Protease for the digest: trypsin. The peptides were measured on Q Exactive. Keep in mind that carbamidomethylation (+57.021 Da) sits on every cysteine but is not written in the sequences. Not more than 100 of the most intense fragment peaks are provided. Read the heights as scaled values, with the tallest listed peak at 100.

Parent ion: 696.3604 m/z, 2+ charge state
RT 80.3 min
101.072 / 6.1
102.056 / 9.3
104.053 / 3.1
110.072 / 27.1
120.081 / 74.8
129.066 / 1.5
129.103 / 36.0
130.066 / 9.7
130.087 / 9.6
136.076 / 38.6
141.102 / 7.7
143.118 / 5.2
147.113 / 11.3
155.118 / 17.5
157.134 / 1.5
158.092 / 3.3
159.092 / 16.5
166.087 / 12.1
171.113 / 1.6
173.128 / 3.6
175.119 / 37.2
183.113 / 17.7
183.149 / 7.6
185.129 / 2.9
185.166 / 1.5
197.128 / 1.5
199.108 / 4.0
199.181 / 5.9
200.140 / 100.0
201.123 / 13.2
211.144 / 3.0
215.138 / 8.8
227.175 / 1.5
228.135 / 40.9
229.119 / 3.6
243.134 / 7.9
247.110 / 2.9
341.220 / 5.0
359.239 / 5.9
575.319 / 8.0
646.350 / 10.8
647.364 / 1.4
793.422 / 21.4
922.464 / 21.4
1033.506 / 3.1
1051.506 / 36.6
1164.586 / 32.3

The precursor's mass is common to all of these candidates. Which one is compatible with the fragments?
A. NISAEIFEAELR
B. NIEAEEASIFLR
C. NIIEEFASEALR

Option C, NIIEEFASEALR. b and y ions matched: 3 for A, 3 for B and 10 for C.

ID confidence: very strong
Ions assigned: 102.06: imm. E; 120.08: imm. F; 157.13: int AL-28; 158.09: y1-17; 175.12: y1; 185.13: int AL; 199.18: int II-28; 200.14: a2; 215.14: int IE-28; 227.18: int II; 228.14: b2; 243.13: int IE; 341.22: b3; 359.24: y3; 575.32: y5; 646.35: y6; 793.42: y7; 922.46: y8; 1033.51: y9-18; 1051.51: y9; 1164.59: y10